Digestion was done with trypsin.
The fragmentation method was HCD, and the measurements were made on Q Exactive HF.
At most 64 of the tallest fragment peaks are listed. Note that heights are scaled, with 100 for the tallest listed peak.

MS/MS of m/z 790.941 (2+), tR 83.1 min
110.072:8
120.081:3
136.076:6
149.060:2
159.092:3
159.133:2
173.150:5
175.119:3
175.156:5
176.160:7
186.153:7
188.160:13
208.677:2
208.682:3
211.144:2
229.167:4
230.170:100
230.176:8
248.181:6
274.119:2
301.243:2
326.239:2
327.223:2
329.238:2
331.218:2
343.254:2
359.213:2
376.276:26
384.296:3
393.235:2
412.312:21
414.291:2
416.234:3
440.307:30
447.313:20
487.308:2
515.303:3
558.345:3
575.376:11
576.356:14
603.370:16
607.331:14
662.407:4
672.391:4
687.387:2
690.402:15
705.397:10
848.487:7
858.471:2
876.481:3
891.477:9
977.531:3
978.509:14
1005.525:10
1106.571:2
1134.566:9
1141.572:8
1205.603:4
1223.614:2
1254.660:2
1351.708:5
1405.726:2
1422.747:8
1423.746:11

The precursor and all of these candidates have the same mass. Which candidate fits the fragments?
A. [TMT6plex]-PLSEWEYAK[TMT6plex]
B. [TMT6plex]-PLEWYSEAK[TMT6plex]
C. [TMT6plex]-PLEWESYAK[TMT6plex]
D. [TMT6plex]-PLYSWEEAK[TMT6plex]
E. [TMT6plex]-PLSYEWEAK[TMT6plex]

D, namely [TMT6plex]-PLYSWEEAK[TMT6plex].

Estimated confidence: confident, 99%
What each peak is: {"Imm-Y": 136.076, "Imm-W": 159.092, "intact tag": 230.170, "SW internal": 274.119, "b1": 327.223, "y1": 376.276, "a2": 412.312, "b2": 440.307, "y2": 447.313, "y3-H2O": 558.345, "a3": 575.376, "y3": 576.356, "b3": 603.370, "a4": 662.407, "b4-H2O": 672.391, "y4-H2O": 687.387, "b4": 690.402, "y4": 705.397, "a5": 848.487, "b5-H2O": 858.471, "b5": 876.481, "y5": 891.477, "a6": 977.531, "y6": 978.509, "b6": 1005.525, "a7": 1106.571, "b7": 1134.566, "y7": 1141.572, "b8": 1205.603, "y8": 1254.660}